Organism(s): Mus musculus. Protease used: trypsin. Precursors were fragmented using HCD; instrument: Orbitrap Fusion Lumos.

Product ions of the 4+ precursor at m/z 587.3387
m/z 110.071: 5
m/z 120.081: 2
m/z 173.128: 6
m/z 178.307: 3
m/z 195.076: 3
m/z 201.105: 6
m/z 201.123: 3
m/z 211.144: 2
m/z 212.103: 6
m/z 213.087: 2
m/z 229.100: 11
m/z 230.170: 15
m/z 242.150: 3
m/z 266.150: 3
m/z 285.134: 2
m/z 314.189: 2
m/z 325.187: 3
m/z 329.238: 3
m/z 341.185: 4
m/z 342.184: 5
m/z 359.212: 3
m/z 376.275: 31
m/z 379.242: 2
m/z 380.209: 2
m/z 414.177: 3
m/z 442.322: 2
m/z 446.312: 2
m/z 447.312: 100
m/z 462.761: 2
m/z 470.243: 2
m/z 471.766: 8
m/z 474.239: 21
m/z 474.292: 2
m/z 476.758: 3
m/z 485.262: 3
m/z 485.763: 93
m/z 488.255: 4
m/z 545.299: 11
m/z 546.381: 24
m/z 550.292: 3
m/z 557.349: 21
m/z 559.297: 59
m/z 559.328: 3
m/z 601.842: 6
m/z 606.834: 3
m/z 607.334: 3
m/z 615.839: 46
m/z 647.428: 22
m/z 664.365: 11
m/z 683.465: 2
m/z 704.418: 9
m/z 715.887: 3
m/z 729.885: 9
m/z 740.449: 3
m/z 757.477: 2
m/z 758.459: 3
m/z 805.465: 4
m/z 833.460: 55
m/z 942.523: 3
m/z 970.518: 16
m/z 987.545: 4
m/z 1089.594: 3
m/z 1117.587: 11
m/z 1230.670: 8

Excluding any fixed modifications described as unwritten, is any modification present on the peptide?
Yes, specifically a TMT 6/10/11-plex tag on the N-terminus and a TMT 6/10/11-plex tag on K16.

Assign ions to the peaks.
y2 (447.312) | b6++ (485.763) | b7++ (559.297) | b5 (833.460) | b8++ (615.839) | y1 (376.275) | y3 (546.381) | y4 (647.428) | b3 (557.349) | internal MLQT (474.239) | b6 (970.518) | intact tag (230.170) | b7 (1117.587) | b9++ (664.365) | internal PM (229.100) | b10++ (729.885) | b4 (704.418) | b8 (1230.670) | internal TV-CO (173.128) | internal PM-CO (201.105) | imm. H (110.071) | internal LPM (342.184) | a5 (805.465) | b8-H2O++ isotope (607.334) | b1 (329.238) | a7 (1089.594) | b8-H2O++ (606.834) | y5-NH3 (758.459) | b6-H2O++ (476.758) | b7-H2O++ (550.292) | internal LQ (242.150) | internal FEH (414.177) | internal TV (201.123) | a6 (942.523) | imm. F (120.081) | internal PMLQ (470.243) | internal HF (285.134) | y5-H2O (757.477) | b2 (442.322) | y5-H2O++ (379.242) | internal LP (211.144)

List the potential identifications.
[TMT6plex]-VLDFEHFLPMLQTVAK[TMT6plex], 99%

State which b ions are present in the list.
b1, b2, b3, b4, b5, b6, b7, b8, b9 and b10.

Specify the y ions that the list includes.
y1, y2, y3 and y4.

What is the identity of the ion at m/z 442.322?
m/z 442.322 is identified as b2, representing the first 2 residues (VL), charge 1+.